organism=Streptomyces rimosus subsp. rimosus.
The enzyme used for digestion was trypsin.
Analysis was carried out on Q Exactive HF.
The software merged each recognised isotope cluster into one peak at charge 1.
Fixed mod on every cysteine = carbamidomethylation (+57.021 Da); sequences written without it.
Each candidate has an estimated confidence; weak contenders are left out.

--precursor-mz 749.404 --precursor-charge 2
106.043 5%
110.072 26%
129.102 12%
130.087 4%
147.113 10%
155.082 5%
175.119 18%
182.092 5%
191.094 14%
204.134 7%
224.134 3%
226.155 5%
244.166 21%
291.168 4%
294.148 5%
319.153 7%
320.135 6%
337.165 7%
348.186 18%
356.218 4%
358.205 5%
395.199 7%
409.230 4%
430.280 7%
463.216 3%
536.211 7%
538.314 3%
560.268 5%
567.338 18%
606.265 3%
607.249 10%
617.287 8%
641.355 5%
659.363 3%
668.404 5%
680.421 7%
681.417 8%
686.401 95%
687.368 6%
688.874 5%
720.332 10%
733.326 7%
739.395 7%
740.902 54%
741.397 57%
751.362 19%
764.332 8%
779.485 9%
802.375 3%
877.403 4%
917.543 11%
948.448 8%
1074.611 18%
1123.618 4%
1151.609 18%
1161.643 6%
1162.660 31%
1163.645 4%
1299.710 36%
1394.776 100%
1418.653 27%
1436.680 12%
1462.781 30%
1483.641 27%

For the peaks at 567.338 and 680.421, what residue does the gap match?
It works out to 113.083, which fits leucine or isoleucine (L/I) (residue mass 113.084).

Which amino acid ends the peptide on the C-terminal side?
Arginine [R].

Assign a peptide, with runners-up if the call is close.
QAHSGTHVLHAALR
Conf.: near certain, 99%
Runners-up: none

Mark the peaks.
- 110.07: immonium H
- 175.12: y1
- 182.09: b2-H2O
- 319.15: b3-H2O
- 320.14: b3-NH3
- 337.17: b3
- 430.28: y4
- 567.34: y5
- 641.36: y12-NH3++
- 680.42: y6
- 740.90: precursor-NH3++
- 741.40: precursor-NH3++ isotope
- 779.49: y7
- 1074.61: y10
- 1161.64: y11

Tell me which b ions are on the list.
b3.

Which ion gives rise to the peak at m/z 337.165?
mz=337.165; ion=b3; description=the first 3 residues (QAH), charge 1+